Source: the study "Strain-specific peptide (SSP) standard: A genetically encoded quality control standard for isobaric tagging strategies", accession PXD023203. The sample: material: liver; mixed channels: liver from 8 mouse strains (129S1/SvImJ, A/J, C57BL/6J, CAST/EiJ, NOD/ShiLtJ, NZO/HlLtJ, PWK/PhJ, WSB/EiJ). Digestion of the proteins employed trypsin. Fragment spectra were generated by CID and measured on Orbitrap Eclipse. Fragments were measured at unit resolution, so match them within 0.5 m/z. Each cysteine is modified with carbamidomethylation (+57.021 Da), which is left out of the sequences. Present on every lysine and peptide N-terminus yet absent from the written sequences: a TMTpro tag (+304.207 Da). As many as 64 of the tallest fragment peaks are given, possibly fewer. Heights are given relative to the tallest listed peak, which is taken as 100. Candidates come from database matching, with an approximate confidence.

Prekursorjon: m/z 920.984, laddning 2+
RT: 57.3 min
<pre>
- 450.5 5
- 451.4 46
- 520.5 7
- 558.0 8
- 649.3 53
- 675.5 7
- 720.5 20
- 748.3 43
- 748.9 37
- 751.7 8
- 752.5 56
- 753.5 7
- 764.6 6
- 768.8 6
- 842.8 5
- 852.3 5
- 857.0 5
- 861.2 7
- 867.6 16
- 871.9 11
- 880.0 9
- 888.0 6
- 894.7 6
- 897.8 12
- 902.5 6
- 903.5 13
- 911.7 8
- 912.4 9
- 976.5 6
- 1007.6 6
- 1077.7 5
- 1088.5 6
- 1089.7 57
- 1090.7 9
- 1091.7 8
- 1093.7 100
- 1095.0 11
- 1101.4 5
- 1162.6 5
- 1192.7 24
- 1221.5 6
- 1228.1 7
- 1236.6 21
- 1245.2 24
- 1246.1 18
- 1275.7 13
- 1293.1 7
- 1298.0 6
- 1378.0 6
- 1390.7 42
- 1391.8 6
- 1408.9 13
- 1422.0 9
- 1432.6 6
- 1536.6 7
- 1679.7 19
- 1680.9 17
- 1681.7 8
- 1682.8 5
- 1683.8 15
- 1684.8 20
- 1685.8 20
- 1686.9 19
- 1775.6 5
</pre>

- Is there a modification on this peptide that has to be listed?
  No reportable modification.

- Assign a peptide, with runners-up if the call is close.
  SQEVPEDWDK
Chance of being right: 99%
Not ruled out: n/a

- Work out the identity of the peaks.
  y1+ at 451.4; y3+ at 752.5; y4+ at 867.6; y6+ at 1093.7; y7+ at 1192.7; b2+ at 520.5; b3+ at 649.3; b7+ at 1089.7; b8+ at 1275.7; b9+ at 1390.7; a4+ at 720.5; precursor-H2O++ at 912.4; y3+ iso1 at 753.5; b7+ iso1 at 1090.7; b9+ iso1 at 1391.8